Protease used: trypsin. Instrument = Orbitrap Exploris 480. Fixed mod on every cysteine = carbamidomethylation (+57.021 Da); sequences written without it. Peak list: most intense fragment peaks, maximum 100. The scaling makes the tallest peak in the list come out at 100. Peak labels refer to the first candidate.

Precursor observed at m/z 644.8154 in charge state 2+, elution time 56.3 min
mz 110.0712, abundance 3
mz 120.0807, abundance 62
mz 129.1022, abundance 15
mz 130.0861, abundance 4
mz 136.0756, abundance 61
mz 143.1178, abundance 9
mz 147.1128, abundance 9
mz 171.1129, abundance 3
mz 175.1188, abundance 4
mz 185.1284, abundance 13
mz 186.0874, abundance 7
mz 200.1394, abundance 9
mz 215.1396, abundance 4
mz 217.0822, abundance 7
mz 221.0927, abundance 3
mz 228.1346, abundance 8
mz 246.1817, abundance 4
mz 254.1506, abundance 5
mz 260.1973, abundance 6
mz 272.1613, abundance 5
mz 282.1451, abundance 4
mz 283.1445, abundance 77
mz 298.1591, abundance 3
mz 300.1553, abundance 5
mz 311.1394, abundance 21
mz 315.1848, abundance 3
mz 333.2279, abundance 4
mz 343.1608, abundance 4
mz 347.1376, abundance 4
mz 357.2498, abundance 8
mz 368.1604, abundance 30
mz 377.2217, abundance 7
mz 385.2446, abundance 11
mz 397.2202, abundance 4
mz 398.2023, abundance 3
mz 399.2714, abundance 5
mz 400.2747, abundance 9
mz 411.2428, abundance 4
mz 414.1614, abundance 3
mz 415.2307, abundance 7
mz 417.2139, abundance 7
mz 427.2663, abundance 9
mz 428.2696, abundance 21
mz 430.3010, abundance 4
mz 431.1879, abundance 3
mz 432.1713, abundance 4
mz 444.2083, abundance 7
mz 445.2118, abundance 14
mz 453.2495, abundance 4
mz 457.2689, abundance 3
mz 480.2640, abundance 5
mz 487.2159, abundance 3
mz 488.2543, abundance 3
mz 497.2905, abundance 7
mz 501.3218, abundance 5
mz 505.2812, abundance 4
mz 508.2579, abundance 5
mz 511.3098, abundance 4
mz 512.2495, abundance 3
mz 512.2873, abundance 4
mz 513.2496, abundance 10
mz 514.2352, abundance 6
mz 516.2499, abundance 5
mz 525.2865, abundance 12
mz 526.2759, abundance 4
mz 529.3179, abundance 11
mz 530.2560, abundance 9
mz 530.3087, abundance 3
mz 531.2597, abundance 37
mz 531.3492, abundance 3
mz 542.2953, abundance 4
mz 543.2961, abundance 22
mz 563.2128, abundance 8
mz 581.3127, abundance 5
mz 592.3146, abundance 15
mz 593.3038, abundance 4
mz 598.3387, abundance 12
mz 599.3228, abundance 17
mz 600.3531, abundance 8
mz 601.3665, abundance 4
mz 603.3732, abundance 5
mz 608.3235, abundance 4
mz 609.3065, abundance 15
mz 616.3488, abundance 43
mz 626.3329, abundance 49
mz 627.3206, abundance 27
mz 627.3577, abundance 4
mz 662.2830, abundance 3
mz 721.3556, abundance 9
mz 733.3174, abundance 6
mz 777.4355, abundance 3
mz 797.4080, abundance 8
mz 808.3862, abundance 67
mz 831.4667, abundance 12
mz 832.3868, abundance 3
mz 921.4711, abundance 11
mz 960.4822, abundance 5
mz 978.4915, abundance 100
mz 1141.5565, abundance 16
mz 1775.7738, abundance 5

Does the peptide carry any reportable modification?
No, nothing to report.

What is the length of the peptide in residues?
The peptide is 11 residues long.

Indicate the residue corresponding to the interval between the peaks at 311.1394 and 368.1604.
That is a gap of 57.0210, so it matches glycine (G) (residue mass 57.0215).

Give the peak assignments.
[(147.11, "y1"), (246.18, "y2"), (377.22, "y3"), (505.28, "y4"), (592.31, "y5"), (721.36, "y6"), (808.39, "y7"), (921.47, "y8"), (978.49, "y9"), (1141.56, "y10"), (311.14, "b2"), (368.16, "b3"), (129.10, "y1-H2O"), (130.09, "y1-NH3"), (488.25, "y4-NH3"), (960.48, "y9-H2O"), (283.14, "a2"), (143.12, "int. GI-CO"), (171.11, "int. GI"), (217.08, "int. SE"), (221.09, "int. YG"), (347.14, "int. SQM"), (432.17, "int. SESQ"), (120.08, "F immonium"), (136.08, "Y immonium")]

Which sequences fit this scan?
FYGISESQMVK (very high, 99%)